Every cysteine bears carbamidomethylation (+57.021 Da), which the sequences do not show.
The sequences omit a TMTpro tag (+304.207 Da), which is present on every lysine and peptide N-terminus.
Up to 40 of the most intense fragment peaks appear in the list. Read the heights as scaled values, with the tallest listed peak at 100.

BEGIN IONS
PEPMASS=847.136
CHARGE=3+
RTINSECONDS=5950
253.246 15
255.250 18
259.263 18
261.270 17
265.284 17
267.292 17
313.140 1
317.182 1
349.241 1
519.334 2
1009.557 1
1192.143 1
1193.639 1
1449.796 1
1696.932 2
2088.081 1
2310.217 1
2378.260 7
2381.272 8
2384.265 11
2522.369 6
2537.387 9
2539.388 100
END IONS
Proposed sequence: TIEQNLSNINVSEADRK (low, 60%)
Ions assigned:
2539.388,prec
1009.557,y6
1449.796,y10

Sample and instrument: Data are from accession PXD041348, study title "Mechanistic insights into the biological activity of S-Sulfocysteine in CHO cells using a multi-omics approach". The origin of the sample is Cricetulus griseus. The sample: run type: fraction series; strain: CHO-K1 GS; material: cells; extract: tryptic peptides, high pH reversed-phase fraction; fraction: fraction 3. Proteolytic enzyme: trypsin. Instrument used: timsTOF Pro.